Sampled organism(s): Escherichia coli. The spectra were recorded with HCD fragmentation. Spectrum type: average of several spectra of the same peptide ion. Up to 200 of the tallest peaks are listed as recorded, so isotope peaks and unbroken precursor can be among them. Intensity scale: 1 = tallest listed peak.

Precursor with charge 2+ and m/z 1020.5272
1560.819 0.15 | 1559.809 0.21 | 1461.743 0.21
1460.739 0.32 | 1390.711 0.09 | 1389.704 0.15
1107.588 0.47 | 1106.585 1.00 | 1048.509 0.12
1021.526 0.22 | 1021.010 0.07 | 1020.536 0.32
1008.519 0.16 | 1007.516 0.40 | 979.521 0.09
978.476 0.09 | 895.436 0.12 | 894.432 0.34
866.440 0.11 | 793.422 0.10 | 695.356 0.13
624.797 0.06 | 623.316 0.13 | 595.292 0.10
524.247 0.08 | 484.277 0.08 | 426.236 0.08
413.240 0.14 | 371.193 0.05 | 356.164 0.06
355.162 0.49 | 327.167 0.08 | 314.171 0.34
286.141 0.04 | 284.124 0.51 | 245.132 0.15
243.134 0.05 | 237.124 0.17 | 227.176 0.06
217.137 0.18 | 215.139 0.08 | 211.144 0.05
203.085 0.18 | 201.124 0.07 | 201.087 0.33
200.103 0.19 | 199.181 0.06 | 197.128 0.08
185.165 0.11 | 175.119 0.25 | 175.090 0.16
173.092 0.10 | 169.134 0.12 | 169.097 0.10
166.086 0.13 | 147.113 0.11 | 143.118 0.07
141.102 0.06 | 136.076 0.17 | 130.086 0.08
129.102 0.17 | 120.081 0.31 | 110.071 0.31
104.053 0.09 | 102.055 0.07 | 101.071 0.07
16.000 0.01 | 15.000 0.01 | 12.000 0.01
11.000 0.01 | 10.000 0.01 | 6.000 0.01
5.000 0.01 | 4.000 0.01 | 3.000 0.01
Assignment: AEIVAGSEHIVPADAVIMAF (0.99)
Elemental formula: C92H146N22O28S
Source protein: Glutamate synthase [NADPH] small chain (gltD, P09832)
Residues: 380-399
Organism: Escherichia coli
Annotation:
102.055: imm(E)
104.053: imm(M)
110.071: imm(H)
120.081: imm(F)
141.102: int. PA-CO
166.086: y1
169.097: int. PA
169.134: int. VP-CO
173.092: a2
175.090: int. MA-CO
197.128: int. VP
201.087: b2
203.085: int. MA
215.139: int. EI-CO
217.137: int. IM-CO
237.124: y2
243.134: int. EI
245.132: int. IM
284.124: int. PAD
286.141: int. DAV
314.171: b3
355.162: int. PADA
356.164: int. PADA iso1
413.240: b4
484.277: b5
695.356: b14 2+
866.440: a9
894.432: b9
895.436: b9 iso1
979.521: a10
1007.516: b10
1008.519: b10 iso1
1020.536: p 2+
1106.585: b11
1107.588: b11 iso1
1389.704: b14
1390.711: b14 iso1
1460.739: b15
1461.743: b15 iso1
1559.809: b16
1560.819: b16 iso1